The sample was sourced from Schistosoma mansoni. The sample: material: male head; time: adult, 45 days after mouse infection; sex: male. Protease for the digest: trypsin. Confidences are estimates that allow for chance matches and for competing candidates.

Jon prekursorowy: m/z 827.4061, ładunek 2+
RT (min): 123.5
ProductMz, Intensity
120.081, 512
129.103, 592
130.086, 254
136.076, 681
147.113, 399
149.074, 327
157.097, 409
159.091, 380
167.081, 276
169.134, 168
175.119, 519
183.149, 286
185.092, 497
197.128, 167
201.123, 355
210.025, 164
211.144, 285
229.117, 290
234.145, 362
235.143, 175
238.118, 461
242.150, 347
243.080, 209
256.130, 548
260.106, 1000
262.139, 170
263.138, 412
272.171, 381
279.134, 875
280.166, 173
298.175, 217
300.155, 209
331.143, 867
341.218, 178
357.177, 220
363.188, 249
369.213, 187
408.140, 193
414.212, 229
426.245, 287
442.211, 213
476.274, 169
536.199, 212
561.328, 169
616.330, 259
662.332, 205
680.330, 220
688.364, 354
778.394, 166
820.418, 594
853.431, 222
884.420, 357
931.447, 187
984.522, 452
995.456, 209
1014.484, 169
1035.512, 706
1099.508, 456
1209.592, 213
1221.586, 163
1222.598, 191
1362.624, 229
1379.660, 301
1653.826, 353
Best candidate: IPSAWSQGFGM[Oxidation]LTDK (prob. 0.90)
Calculated monoisotopic mass: 1652.7868 Da; Error: +6.5 ppm; Matched intensity: 41%; Backbone bonds with an ion: 10 of 14; From protein: acid phosphatase (G4VLJ3); Organism: Schistosoma mansoni; Measured neutral mass: 1652.798 Da; Residues the ladder does not order: I1-P2, S6-Q7, G8-F9, G10-M11
Annotated peaks:
- 120.081: imm(F)
- 129.103: y1-H2O+
- 130.086: y1-NH3+
- 147.113: y1+
- 159.091: imm(W)
- 183.149: a2+
- 211.144: b2+
- 238.118: internal PSA-H2O
- 256.130: internal PSA
- 262.139: y2+
- 280.166: b3-H2O+
- 298.175: b3+
- 341.218: a4+
- 363.188: y3+
- 369.213: b4+
- 442.211: internal PSAW
- 476.274: y4+
- 616.330: y6-CH4SO+
- 680.330: y6+
- 820.418: y8-CH4SO+
- 884.420: y8+
- 995.456: y9-NH3+
- 1035.512: y10-CH4SO+
- 1099.508: y10+
- 1221.586: y11-CH4SO+
- 1222.598: y11-CH4SO+ 13C
- 1379.660: y13-CH4SO+